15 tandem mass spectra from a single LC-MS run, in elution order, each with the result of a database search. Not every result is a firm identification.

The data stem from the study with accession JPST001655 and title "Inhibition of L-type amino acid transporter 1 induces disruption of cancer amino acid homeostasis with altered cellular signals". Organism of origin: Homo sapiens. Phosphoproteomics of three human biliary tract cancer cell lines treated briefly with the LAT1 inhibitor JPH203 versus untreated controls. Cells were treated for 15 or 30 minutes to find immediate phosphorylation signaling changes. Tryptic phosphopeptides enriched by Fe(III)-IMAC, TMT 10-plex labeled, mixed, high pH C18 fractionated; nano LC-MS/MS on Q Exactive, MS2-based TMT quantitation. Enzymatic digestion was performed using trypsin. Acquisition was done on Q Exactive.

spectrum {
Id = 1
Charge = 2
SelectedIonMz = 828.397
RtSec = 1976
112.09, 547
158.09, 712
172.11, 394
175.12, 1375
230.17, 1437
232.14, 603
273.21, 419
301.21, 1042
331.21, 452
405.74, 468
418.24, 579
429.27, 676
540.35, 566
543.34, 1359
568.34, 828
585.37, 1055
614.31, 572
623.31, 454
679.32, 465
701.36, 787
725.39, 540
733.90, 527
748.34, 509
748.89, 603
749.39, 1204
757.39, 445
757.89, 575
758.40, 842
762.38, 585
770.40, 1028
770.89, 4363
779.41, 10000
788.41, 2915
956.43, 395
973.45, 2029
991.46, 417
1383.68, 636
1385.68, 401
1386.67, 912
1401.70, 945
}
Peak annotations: 175.12 -> y1 | 232.14 -> y2 | 331.21 -> y3 | 418.24 -> y4 | 679.32 -> y6 | 301.21 -> b1 | 429.27 -> b2 | 585.37 -> b3 | 158.09 -> y1-NH3 | 748.34 -> y7-H3PO4 | 973.45 -> y9-H3PO4 | 568.34 -> b3-NH3 | 614.31 -> b9-H3PO4²⁺ | 273.21 -> a1 | 779.41 -> parent-H3PO4²⁺ | 112.09 -> imm R-NH3 | 230.17 -> intact tag
Assignment: [+229.1629]-AQRPQS[+79.9663]C[+57.0215]TSVGR 85%; or [+229.1629]-AQRPQSC[+57.0215]T[+79.9663]SVGR 10%
Positional isomers that this scan does not fully resolve.
Calculated monoisotopic mass: 1654.7813 Da
From protein: G2 and S phase-expressed protein 1 (GTSE1, Q9NYZ3)
Order not shown by the fragments: P4-S6, C7-T8

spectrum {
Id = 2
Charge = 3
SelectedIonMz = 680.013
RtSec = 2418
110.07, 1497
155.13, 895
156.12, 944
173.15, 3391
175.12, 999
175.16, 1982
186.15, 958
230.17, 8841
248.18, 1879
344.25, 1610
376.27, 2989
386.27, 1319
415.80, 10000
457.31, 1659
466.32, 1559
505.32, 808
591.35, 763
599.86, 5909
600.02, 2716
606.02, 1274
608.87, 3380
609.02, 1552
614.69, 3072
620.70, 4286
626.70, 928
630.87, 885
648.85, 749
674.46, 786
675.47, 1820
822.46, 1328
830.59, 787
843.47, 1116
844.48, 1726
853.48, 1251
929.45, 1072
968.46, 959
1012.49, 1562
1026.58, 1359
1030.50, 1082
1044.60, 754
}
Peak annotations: 376.27 -> y1 | 830.59 -> y3 | 415.80 -> y3²⁺ | 386.27 -> b1 | 457.31 -> y4-H3PO4²⁺ | 929.45 -> b6-H3PO4 | 230.17 -> intact tag
Assignment: [+229.1629]-RTS[+79.9663]EEDT[+79.9663]PK[+229.1629]K[+229.1629] 50%; or [+229.1629]-RT[+79.9663]SEEDT[+79.9663]PK[+229.1629]K[+229.1629] 35%
Positional isomers that this scan does not fully resolve.
From protein: Inhibitor of growth protein 5 (ING5, Q8WYH8)

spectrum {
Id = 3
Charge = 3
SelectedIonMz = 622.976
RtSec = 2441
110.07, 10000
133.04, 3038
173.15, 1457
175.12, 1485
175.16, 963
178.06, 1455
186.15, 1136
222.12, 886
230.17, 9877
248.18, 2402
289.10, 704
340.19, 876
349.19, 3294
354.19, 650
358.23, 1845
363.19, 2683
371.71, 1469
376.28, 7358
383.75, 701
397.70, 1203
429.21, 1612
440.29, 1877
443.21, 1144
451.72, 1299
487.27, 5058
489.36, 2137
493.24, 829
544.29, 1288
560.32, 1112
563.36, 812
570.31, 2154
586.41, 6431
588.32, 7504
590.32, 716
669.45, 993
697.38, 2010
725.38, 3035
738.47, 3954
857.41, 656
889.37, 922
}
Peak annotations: 376.28 -> y1 | 489.36 -> y2 | 586.41 -> y3 | 358.23 -> b1 | 487.27 -> b2 | 588.32 -> b3 | 725.38 -> b4 | 363.19 -> b4²⁺ | 443.21 -> b5²⁺ | 669.45 -> y4-H3PO4 | 570.31 -> b3-H2O | 354.19 -> b4-H2O²⁺ | 560.32 -> a3 | 697.38 -> a4 | 590.32 -> parent-H3PO4³⁺ | 289.10 -> int C[+57.0215]Q | 110.07 -> imm H | 133.04 -> imm C(cam) | 230.17 -> intact tag
Assignment: [+229.1629]-QETHC[+57.0215]QST[+79.9663]PLK[+229.1629] 90%; or [+229.1629]-QETHC[+57.0215]QS[+79.9663]TPLK[+229.1629] 10%
Positional isomers that this scan does not fully resolve.
Calculated monoisotopic mass: 1865.9112 Da
From protein: Anillin (ANLN, Q9NQW6)
Order not shown by the fragments: Q6-T8

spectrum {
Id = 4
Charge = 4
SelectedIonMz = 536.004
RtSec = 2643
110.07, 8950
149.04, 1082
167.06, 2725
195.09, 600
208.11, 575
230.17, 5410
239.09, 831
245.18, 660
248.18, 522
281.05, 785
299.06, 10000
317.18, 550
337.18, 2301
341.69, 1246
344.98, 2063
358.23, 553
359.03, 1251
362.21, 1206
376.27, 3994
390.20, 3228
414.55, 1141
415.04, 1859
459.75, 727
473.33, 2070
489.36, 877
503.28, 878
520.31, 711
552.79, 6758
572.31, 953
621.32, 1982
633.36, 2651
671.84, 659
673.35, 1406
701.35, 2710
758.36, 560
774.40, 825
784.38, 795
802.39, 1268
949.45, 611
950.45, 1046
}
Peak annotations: 376.27 -> y1 | 633.36 -> y3 | 317.18 -> y3²⁺ | 459.75 -> y5²⁺ | 552.79 -> y7²⁺ | 621.32 -> y8²⁺ | 414.55 -> y8³⁺ | 671.84 -> y9²⁺ | 390.20 -> b1 | 503.28 -> b2 | 572.31 -> b3-H3PO4 | 701.35 -> b4-H3PO4 | 802.39 -> b5-H3PO4 | 362.21 -> a1 | 195.09 -> int HG | 110.07 -> imm H | 230.17 -> intact tag
Assignment: [+229.1629]-C[+57.0215]LS[+79.9663]ETHGEREPC[+57.0215]K[+229.1629] 98%
Calculated monoisotopic mass: 2139.9848 Da
From protein: E3 SUMO-protein ligase CBX4 (CBX4, O00257)
Order not shown by the fragments: S3-E4, G7-E8, R9-E10, P11-C12

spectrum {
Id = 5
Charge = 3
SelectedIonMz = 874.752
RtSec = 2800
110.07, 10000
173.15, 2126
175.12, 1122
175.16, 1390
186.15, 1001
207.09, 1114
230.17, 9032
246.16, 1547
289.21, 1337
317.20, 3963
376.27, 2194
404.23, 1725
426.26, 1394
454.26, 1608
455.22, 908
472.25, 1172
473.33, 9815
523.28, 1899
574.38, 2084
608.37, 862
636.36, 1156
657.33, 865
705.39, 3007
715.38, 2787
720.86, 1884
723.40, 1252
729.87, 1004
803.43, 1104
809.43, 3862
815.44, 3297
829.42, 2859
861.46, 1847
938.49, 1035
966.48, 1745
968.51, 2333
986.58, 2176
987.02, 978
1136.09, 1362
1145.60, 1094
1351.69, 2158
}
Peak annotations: 376.27 -> y1 | 473.33 -> y2 | 574.38 -> y3 | 986.58 -> y7 | 861.46 -> y13²⁺ | 317.20 -> b1 | 454.26 -> b2 | 523.28 -> b3-H3PO4 | 636.36 -> b4-H3PO4 | 289.21 -> a1 | 426.26 -> a2 | 110.07 -> imm H | 230.17 -> intact tag
Assignment: [+229.1629]-SHS[+79.9663]LS[+79.9663]PTHREDGQNITPK[+229.1629] 60%; or [+229.1629]-SHSLS[+79.9663]PT[+79.9663]HREDGQNITPK[+229.1629] 15%; or [+229.1629]-SHS[+79.9663]LSPT[+79.9663]HREDGQNITPK[+229.1629] 15%
Positional isomers that this scan does not fully resolve.
From protein: Centrosomal protein of 112 kDa (CEP112, Q8N8E3)

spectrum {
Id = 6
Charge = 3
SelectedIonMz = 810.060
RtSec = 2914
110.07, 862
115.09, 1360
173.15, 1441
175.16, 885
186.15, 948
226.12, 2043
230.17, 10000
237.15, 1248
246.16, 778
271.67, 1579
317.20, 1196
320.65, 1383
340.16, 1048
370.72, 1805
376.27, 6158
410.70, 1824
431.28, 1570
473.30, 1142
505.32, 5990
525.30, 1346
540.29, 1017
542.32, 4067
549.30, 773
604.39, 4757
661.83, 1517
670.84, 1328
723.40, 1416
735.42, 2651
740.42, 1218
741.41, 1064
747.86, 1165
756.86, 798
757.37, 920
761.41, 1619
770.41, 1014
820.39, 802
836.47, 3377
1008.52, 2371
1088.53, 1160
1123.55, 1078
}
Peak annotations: 376.27 -> y1 | 505.32 -> y2 | 604.39 -> y3 | 735.42 -> y4 | 836.47 -> y5 | 1008.52 -> y7 | 1123.55 -> y8 | 317.20 -> b1 | 473.30 -> b2 | 237.15 -> b2²⁺ | 320.65 -> b3²⁺ | 542.32 -> b3-H3PO4 | 271.67 -> b3-H3PO4²⁺ | 740.42 -> b5-H3PO4 | 820.39 -> b5-H2O | 370.72 -> b5-H3PO4²⁺ | 410.70 -> b5-H2O²⁺ | 540.29 -> b8-H3PO4²⁺ | 661.83 -> b10-H3PO4²⁺ | 747.86 -> b12-H3PO4²⁺ | 226.12 -> int PQ | 340.16 -> int PQN | 230.17 -> intact tag
Assignment: [+229.1629]-SRS[+79.9663]PTPQNQDGDTMVEK[+229.1629] 99%
Calculated monoisotopic mass: 2427.1507 Da
From protein: Protein Aster-B (GRAMD1B, Q3KR37)
Order not shown by the fragments: P4-Q9, G11-D12

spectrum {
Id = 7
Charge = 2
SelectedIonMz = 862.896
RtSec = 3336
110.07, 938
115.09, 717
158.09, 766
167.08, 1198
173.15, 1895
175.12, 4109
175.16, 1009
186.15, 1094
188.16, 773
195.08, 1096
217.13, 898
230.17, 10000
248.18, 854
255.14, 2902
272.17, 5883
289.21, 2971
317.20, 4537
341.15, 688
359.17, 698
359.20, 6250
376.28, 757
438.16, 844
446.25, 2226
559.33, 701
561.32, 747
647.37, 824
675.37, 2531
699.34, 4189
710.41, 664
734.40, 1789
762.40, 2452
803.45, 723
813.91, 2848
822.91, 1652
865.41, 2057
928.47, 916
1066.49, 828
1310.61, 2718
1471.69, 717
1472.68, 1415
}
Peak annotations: 175.12 -> y1 | 272.17 -> y2 | 359.20 -> y3 | 699.34 -> y6 | 317.20 -> b1 | 561.32 -> b3 | 675.37 -> b4 | 762.40 -> b5 | 158.09 -> y1-NH3 | 255.14 -> y2-NH3 | 865.41 -> y8-H3PO4 | 1066.49 -> y10-H3PO4 | 1310.61 -> y12-H3PO4 | 928.47 -> b7-H3PO4 | 289.21 -> a1 | 647.37 -> a4 | 734.40 -> a5 | 813.91 -> parent-H3PO4²⁺ | 341.15 -> int PQD | 359.17 -> int PFN | 230.17 -> intact tag
Assignment: [+229.1629]-SPFNSPS[+79.9663]PQDSPR 99%
Calculated monoisotopic mass: 1723.7770 Da
From protein: Nuclear factor 1 C-type (NFIC, P08651)
Order not shown by the fragments: P2-F3, P6-S7, P8-D10

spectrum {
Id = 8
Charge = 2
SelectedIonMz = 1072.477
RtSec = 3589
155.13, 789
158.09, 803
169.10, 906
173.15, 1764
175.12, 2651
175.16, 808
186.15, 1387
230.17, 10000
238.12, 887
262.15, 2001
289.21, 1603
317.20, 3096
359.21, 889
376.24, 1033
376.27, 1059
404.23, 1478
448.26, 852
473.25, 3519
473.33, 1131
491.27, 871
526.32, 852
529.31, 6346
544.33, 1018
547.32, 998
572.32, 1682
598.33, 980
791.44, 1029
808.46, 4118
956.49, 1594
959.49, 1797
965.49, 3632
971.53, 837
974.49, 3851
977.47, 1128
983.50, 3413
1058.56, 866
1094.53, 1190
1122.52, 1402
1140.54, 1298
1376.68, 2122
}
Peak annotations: 175.12 -> y1 | 262.15 -> y2 | 529.31 -> y5 | 317.20 -> b1 | 404.23 -> b2 | 158.09 -> y1-NH3 | 598.33 -> y6-H3PO4 | 808.46 -> y8-H3PO4 | 971.53 -> y9-H3PO4 | 1058.56 -> y10-H3PO4 | 1376.68 -> y14-H3PO4 | 473.25 -> b3-H3PO4 | 572.32 -> b4-H3PO4 | 977.47 -> b9-H3PO4 | 1140.54 -> b10-H3PO4 | 289.21 -> a1 | 376.24 -> a2 | 169.10 -> int PA | 230.17 -> intact tag
Assignment: [+229.1629]-SSS[+79.9663]VGSSSSYPIS[+79.9663]PAVSR 80%; or [+229.1629]-SSSVGS[+79.9663]SSSYPIS[+79.9663]PAVSR 10%
Positional isomers that this scan does not fully resolve.
From protein: Plectin (PLEC, Q15149)

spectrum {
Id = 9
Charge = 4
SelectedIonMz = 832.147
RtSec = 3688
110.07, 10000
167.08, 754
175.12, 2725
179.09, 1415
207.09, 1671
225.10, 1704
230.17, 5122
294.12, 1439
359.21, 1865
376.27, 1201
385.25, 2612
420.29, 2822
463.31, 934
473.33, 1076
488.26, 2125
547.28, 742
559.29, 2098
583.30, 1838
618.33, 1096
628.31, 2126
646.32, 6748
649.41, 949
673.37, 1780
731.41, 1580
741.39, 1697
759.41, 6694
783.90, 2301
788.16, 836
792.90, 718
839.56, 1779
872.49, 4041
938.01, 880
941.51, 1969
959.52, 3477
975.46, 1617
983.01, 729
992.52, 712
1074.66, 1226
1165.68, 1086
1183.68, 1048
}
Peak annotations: 175.12 -> y1 | 385.25 -> y3 | 839.56 -> y5 | 420.29 -> y5²⁺ | 359.21 -> b1 | 488.26 -> b2 | 559.29 -> b3 | 646.32 -> b4 | 759.41 -> b5 | 872.49 -> b6 | 959.52 -> b7 | 983.01 -> y16-H3PO4²⁺ | 628.31 -> b4-H2O | 741.39 -> b5-H2O | 941.51 -> b7-H2O | 583.30 -> b9-H3PO4²⁺ | 618.33 -> a4 | 731.41 -> a5 | 207.09 -> int SH-H2O | 225.10 -> int SH | 110.07 -> imm H | 230.17 -> intact tag
Assignment: [+229.1629]-EEASLLSHS[+79.9663]PGTSNQSQPC[+57.0215]S[+79.9663]PK[+229.1629]PIR 30%; or [+229.1629]-EEASLLSHS[+79.9663]PGTSNQS[+79.9663]QPC[+57.0215]SPK[+229.1629]PIR 25%; or [+229.1629]-EEASLLSHS[+79.9663]PGTS[+79.9663]NQSQPC[+57.0215]SPK[+229.1629]PIR 25%; or [+229.1629]-EEASLLSHS[+79.9663]PGT[+79.9663]SNQSQPC[+57.0215]SPK[+229.1629]PIR 15%
Positional isomers that this scan does not fully resolve.
From protein: mRNA (2'-O-methyladenosine-N(6)-)-methyltransferase (PCIF1, Q9H4Z3)

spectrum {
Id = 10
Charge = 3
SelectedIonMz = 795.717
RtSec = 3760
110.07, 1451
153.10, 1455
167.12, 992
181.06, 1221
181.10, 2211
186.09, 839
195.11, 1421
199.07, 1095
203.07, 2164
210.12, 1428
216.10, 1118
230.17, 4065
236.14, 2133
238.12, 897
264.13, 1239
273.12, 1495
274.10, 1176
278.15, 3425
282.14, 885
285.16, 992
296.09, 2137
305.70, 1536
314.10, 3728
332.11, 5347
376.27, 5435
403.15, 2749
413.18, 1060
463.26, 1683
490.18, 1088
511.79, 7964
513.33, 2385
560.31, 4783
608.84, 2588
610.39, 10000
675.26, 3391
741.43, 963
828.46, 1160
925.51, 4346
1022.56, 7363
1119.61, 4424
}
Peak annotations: 376.27 -> y1 | 513.33 -> y2 | 610.39 -> y3 | 305.70 -> y3²⁺ | 741.43 -> y4 | 828.46 -> y5 | 925.51 -> y6 | 463.26 -> y6²⁺ | 1022.56 -> y7 | 511.79 -> y7²⁺ | 1119.61 -> y8 | 560.31 -> y8²⁺ | 608.84 -> y9²⁺ | 332.11 -> b3 | 403.15 -> b4 | 490.18 -> b5 | 675.26 -> b7 | 199.07 -> b2-H2O | 314.10 -> b3-H2O | 167.12 -> int PP-CO | 186.09 -> int QG | 195.11 -> int PP | 203.07 -> int SD | 216.10 -> int SQ | 264.13 -> int PPS-H2O | 273.12 -> int SQG | 274.10 -> int SDA | 282.14 -> int PPS | 285.16 -> int QGV | 413.18 -> int PPSM | 110.07 -> imm H | 230.17 -> intact tag
Assignment: [+42.0106]-SSDASQGVITT[+79.9663]PPPPSMPHK[+229.1629] 70%; or [+42.0106]-SSDASQGVIT[+79.9663]TPPPPSMPHK[+229.1629] 30%
Positional isomers that this scan does not fully resolve.
From protein: Gamma-adducin (ADD3, Q9UEY8)

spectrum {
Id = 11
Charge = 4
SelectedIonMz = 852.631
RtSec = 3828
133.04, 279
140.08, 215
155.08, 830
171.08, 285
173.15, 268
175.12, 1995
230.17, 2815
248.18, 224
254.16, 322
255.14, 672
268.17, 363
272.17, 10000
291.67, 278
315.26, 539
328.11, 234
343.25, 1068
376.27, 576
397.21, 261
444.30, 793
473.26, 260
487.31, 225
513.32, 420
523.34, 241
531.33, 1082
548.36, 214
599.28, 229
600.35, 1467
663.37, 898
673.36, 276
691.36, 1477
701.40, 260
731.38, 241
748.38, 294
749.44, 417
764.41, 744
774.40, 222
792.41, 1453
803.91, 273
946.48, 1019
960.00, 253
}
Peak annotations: 175.12 -> y1 | 272.17 -> y2 | 343.25 -> b1 | 444.30 -> b2 | 531.33 -> b3 | 691.36 -> b4 | 792.41 -> b5 | 946.48 -> b7 | 960.00 -> b13²⁺ | 254.16 -> y2-H2O | 255.14 -> y2-NH3 | 599.28 -> y5-CH4SO | 513.32 -> b3-H2O | 673.36 -> b4-H2O | 774.40 -> b5-H2O | 315.26 -> a1 | 663.37 -> a4 | 764.41 -> a5 | 155.08 -> int PG | 268.17 -> int PGL | 397.21 -> int PGLE | 487.31 -> int EK[+229.1629] | 731.38 -> int EDEK[+229.1629] | 133.04 -> imm C(cam) | 230.17 -> intact tag
Assignment: [+229.1629]-LTSC[+57.0215]TPGLEDEK[+229.1629]EAS[+79.9663]ENETDM[+15.9949]EDPR 45%; or [+229.1629]-LTSC[+57.0215]TPGLEDEK[+229.1629]EASENET[+79.9663]DM[+15.9949]EDPR 45%
Positional isomers that this scan does not fully resolve.
From protein: Nesprin-2 (SYNE2, Q8WXH0)

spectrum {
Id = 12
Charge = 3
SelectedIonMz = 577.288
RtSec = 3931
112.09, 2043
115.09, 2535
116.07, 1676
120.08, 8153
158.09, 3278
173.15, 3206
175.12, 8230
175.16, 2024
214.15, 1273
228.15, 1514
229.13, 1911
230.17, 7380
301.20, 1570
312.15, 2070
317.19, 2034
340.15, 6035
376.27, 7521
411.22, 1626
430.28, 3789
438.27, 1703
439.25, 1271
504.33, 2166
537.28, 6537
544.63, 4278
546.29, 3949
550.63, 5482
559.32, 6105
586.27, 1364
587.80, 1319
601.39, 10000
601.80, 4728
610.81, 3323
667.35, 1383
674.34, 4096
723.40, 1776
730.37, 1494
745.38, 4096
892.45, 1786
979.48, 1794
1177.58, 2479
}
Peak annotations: 175.12 -> y1 | 317.19 -> y3 | 430.28 -> y4 | 559.32 -> y5 | 674.34 -> y6 | 745.38 -> y7 | 892.45 -> y8 | 979.48 -> y9 | 1177.58 -> y11 | 667.35 -> y12²⁺ | 586.27 -> b8²⁺ | 158.09 -> y1-NH3 | 229.13 -> y2-NH3 | 228.15 -> b2-H3PO4²⁺ | 537.28 -> b8-H3PO4²⁺ | 601.80 -> b9-H3PO4²⁺ | 544.63 -> parent-H3PO4³⁺ | 112.09 -> imm R-NH3 | 120.08 -> imm F | 230.17 -> intact tag
Assignment: [+229.1629]-S[+79.9663]RPTSFADELAAR 99%
Calculated monoisotopic mass: 1728.8399 Da
Order not shown by the fragments: P3-T4

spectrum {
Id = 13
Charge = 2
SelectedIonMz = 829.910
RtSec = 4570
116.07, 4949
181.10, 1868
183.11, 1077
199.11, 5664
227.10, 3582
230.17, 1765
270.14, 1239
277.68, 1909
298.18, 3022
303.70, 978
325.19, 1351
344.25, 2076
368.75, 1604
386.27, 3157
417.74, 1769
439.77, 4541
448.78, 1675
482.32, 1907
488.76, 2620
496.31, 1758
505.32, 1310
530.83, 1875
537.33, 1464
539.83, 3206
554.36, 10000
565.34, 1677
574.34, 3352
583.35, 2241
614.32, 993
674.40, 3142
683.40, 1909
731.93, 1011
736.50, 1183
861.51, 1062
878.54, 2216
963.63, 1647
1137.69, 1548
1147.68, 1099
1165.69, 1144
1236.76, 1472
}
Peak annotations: 116.07 -> y1 | 386.27 -> b1 | 488.76 -> b6²⁺ | 199.11 -> y2-H3PO4 | 298.18 -> y3-H3PO4 | 554.36 -> b3-H3PO4 | 878.54 -> b6-H3PO4 | 439.77 -> b6-H3PO4²⁺ | 496.31 -> b7-H3PO4²⁺ | 539.83 -> b8-H3PO4²⁺ | 1165.69 -> b9-H3PO4 | 583.35 -> b9-H3PO4²⁺ | 325.19 -> int PLN | 230.17 -> intact tag
Assignment: [+229.1629]-RVS[+79.9663]PLNLSSVT[+79.9663]P 99%
Calculated monoisotopic mass: 1657.8044 Da
From protein: Cell division cycle protein 23 homolog (CDC23, Q9UJX2)
Order not shown by the fragments: V2-N6, L7-T11

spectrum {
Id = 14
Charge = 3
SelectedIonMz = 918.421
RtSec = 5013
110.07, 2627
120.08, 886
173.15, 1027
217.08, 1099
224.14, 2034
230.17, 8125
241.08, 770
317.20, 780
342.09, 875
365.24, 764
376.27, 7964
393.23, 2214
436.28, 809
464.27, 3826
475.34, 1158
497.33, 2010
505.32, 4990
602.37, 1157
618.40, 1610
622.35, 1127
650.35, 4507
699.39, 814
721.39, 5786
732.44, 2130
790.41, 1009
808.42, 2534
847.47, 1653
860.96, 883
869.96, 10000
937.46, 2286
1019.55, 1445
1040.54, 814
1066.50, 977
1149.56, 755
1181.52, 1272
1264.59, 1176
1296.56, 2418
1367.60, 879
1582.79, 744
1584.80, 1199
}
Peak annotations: 376.27 -> y1 | 505.32 -> y2 | 618.40 -> y3 | 732.44 -> y4 | 847.47 -> y5 | 1019.55 -> y7 | 393.23 -> b1 | 464.27 -> b2 | 650.35 -> b3 | 721.39 -> b4 | 808.42 -> b5 | 937.46 -> b6 | 1066.50 -> b7 | 1181.52 -> b8 | 1296.56 -> b9 | 1367.60 -> b10 | 790.41 -> b5-H2O | 365.24 -> a1 | 436.28 -> a2 | 622.35 -> a3 | 217.08 -> int SE | 230.17 -> intact tag
Assignment: [+229.1629]-YAWASEEDDASS[+79.9663]LTADNLEK[+229.1629] 55%; or [+229.1629]-YAWASEEDDAS[+79.9663]SLTADNLEK[+229.1629] 40%
Positional isomers that this scan does not fully resolve.
From protein: Isoform 2 of Centrosomal protein of 131 kDa (CEP131, Q9UPN4-2)

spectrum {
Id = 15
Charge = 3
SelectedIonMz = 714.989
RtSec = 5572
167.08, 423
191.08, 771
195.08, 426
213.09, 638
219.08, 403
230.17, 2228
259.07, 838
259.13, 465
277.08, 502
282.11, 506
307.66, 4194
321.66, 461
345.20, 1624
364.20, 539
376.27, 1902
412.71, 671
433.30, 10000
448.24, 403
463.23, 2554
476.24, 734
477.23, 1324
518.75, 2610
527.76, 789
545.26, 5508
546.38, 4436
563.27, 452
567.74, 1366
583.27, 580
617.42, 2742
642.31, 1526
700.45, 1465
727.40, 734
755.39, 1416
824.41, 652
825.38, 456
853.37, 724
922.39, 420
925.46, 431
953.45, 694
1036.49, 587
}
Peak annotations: 376.27 -> y1 | 433.30 -> y2 | 546.38 -> y3 | 617.42 -> y4 | 345.20 -> b1 | 476.24 -> b2 | 853.37 -> b5 | 700.45 -> y5-CH4SO | 545.26 -> b3-H3PO4 | 642.31 -> b4-H3PO4 | 755.39 -> b5-H3PO4 | 922.39 -> b6-H3PO4 | 448.24 -> a2 | 825.38 -> a5 | 191.08 -> int M[+15.9949]A-CO | 219.08 -> int M[+15.9949]A | 259.07 -> int EM[+15.9949]-H2O | 277.08 -> int EM[+15.9949] | 230.17 -> intact tag
Assignment: [+229.1629]-DMS[+79.9663]PLS[+79.9663]ETEM[+15.9949]ALGK[+229.1629] 55%; or [+229.1629]-DMS[+79.9663]PLSET[+79.9663]EM[+15.9949]ALGK[+229.1629] 40%
Positional isomers that this scan does not fully resolve.
From protein: Microtubule-associated protein 4 (MAP4, P27816)